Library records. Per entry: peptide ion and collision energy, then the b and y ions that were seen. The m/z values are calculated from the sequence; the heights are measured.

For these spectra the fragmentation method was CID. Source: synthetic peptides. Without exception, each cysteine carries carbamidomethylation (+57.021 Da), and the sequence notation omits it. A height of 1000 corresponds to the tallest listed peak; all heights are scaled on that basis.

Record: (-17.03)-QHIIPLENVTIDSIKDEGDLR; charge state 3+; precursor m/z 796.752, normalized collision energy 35
249.098 <60> b2
288.203 <30> y2
362.182 <110> b3
475.266 <70> b4
589.294 <10> y5
852.426 <10> y15²⁺
908.968 <10> y16²⁺
957.494 <1000> y17²⁺
1014.036 <90> y18²⁺
1051.026 <60> b19²⁺
1070.578 <40> y19²⁺

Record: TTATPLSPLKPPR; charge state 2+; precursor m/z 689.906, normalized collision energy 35
203.103 <20> b2
272.172 <20> y2
274.140 <10> b3
354.232 <20> y6²⁺
369.224 <430> y3
375.187 <70> b4
397.748 <80> y7²⁺
454.290 <20> y8²⁺
497.319 <60> y4
502.816 <680> y9²⁺
505.798 <20> b10²⁺
553.340 <270> y10²⁺
585.324 <40> b6
588.859 <320> y11²⁺
610.404 <30> y5
639.382 <70> y12²⁺
672.356 <210> b7
707.456 <390> y6
794.488 <210> y7
882.493 <30> b9
907.572 <60> y8
1004.625 <1000> y9
1010.588 <120> b10
1105.673 <60> y10
1176.710 <60> y11

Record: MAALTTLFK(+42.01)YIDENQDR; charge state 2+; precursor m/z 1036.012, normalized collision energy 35
418.204 <50> y3
510.283 <10> b9²⁺
526.736 <10> y8²⁺
532.247 <240> y4
661.290 <240> y5
685.323 <40> y10²⁺
702.385 <80> b7
741.865 <20> y11²⁺
770.392 <50> b13²⁺
776.317 <1000> y6
842.912 <10> y13²⁺
849.454 <80> b8
889.401 <410> y7
891.443 <60> b15²⁺
899.455 <60> y14²⁺
934.973 <30> y15²⁺
948.956 <50> b16²⁺
970.492 <20> y16²⁺
1019.559 <490> b9
1052.464 <640> y8
1182.623 <120> b10
1222.570 <320> y9
1295.707 <360> b11
1369.638 <590> y10
1410.734 <160> b12
1482.722 <90> y11
1539.776 <130> b13
1583.770 <60> y12
1653.819 <40> b14
1684.818 <30> y13
1781.878 <60> b15
1797.902 <30> y14
1896.905 <20> b16

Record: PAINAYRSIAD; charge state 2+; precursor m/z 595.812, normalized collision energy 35
169.097 <30> b2
205.082 <70> y2
282.181 <100> b3
393.716 <90> b7²⁺
396.224 <90> b4
405.198 <30> y4
437.233 <370> b8²⁺
467.261 <120> b5
493.775 <300> b9²⁺
511.767 <60> y9²⁺
529.293 <1000> b10²⁺
561.299 <120> y5
630.325 <30> b6
724.362 <380> y6
786.426 <130> b7
795.400 <260> y7
873.458 <200> b8
909.442 <560> y8
986.542 <250> b9
1022.527 <370> y9
1057.579 <30> b10
1093.564 <80> y10

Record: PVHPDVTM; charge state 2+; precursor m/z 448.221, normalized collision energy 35
150.058 <390> y1
197.128 <10> b2
251.106 <500> y2
273.637 <20> b5²⁺
323.171 <120> b6²⁺
334.187 <230> b3
350.174 <50> y3
373.695 <660> b7²⁺
431.240 <20> b4
465.201 <10> y4
546.267 <80> b5
562.254 <270> y5
645.336 <750> b6
699.313 <30> y6
746.383 <1000> b7

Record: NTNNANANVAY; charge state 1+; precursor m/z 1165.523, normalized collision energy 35
444.184 <13> b4
515.221 <63> b5
537.267 <13> y5
629.264 <63> b6
651.310 <63> y6
700.301 <152> b7
722.347 <51> y7
814.344 <114> b8
836.390 <63> y8
913.412 <1000> b9
950.433 <772> y9
984.449 <557> b10
1051.480 <38> y10